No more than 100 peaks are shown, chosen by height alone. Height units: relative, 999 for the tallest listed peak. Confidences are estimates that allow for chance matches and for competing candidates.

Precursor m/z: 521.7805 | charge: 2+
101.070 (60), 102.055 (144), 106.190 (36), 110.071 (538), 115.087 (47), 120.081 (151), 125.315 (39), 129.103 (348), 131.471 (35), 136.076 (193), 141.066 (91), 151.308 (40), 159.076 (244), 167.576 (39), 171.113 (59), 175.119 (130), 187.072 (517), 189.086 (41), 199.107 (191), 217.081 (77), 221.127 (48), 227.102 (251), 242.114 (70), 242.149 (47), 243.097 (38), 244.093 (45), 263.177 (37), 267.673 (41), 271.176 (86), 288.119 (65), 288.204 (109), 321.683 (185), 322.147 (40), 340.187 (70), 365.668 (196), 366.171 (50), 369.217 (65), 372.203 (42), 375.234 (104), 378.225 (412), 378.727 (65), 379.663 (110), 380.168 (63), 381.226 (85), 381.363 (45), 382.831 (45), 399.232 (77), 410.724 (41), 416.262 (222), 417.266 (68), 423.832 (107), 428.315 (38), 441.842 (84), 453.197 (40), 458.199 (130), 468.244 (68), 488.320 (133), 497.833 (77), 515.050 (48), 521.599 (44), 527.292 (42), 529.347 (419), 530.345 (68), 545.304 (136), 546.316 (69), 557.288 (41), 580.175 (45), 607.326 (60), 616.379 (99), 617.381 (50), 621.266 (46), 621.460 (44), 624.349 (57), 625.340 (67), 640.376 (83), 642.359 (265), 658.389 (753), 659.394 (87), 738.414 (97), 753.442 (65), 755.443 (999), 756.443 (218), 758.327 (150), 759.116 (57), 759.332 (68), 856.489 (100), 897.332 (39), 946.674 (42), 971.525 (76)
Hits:
#1 ADTPELQRI, probability 99%
Modifications: none
Monoisotopic mass: 1041.5455 Da
Intensity explained: 54%
Measured neutral mass: 1041.546 Da
Order not fixed by the main ion series: R8-I9
Labelled peaks:
288.20: y_2
416.26: y_3
529.35: y_4
658.39: y_5
755.44: y_6
378.23: y_6²⁺
856.49: y_7
971.53: y_8
187.07: b_2
288.12: b_3
271.18: y_2-NH3
399.23: y_3-NH3
640.38: y_5-H2O
738.41: y_6-NH3
369.22: y_6-H2O²⁺
159.08: a_2
171.11: int. TP-CO
189.09: int. DT-CO
199.11: int. TP
217.08: int. DT
227.10: int. PE
242.15: int. LQ
340.19: int. PEL
468.24: int. PELQ
527.29: int. ELQR
624.35: int. PELQR
101.07: Q immonium
102.06: E immonium
378.73: y_6²⁺ M+1
417.27: y_3 M+1
659.39: y_5 M+1
756.44: y_6 M+1

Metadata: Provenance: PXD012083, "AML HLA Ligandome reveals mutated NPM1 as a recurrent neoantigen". Sample from Homo sapiens. Cell lysis, HLA class I capture with W6/32 or HLA-DR capture with L243 on Protein A Sepharose, acetic acid elution, MWCO filtration, C18 StageTip desalting; nanoLC-MS/MS on in-house C18 columns, Orbitrap Elite (patients) or Fusion Lumos (cell lines). Digestion: none; peptides measured without protease treatment. Fragmentation = HCD.